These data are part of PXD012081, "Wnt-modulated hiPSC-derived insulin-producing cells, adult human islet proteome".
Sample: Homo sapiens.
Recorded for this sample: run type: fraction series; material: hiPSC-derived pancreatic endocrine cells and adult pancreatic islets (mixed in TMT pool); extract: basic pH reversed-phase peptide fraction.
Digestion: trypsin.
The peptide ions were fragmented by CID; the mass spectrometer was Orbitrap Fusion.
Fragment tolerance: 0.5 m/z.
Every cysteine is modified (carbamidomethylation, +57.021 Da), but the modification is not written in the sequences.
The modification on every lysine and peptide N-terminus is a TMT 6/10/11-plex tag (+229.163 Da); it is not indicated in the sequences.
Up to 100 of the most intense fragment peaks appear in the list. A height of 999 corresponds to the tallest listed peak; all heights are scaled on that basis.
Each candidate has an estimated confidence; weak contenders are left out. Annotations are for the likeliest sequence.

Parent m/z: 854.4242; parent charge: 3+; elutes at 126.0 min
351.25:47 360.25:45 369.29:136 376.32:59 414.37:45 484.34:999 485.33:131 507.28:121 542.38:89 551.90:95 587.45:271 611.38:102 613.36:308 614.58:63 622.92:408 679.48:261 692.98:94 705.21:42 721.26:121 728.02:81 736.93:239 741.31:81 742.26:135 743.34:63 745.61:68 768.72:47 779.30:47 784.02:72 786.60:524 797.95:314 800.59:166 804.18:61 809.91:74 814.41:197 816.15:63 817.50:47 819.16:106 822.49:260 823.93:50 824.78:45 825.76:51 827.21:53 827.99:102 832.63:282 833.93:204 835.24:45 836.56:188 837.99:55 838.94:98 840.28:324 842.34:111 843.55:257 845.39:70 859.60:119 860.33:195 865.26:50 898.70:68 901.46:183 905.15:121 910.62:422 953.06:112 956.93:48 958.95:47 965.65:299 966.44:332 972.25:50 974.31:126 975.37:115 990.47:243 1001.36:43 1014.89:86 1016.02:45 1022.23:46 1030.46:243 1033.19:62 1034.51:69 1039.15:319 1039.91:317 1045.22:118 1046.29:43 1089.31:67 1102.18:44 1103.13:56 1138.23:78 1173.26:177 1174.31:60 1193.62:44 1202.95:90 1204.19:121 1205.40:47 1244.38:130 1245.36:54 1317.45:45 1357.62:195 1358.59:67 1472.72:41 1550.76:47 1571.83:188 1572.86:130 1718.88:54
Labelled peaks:
y3-18 369.29
b2 414.37
y4 484.34
y4+i 485.33
b3 542.38
b10^2 587.45
b4-18 611.38
y5 613.36
b11^2 622.92
b12^2 679.48
b13-18^2 728.02
b13^2 736.93
y6 742.26
y6+i 743.34
b14^2 786.60
b6 814.41
y7 843.55
b15^2 860.33
b16-18^2 901.46
b16^2 910.62
b17-18^2 or y18^2 966.44
y8 990.47
b18-18^2 1030.46
b18^2 1039.15
b12 1357.62
b12+i 1358.59
b13 1472.72
b14 1571.83
b14+i 1572.86
b15 1718.88
Top hit: ALQSGQCAGAALDVFTEEPPRD (99%)
Mods: only the fixed ones
Formula: C106[13C]4H174N29[15N]O38S
Error: +3.0 ppm
Matched intensity: 50%
Source protein: D-3-phosphoglycerate dehydrogenase (PHGDH, O43175)
Taxon: Homo sapiens
Measured neutral mass: 2560.251 Da
Termini: one end was not made by the enzyme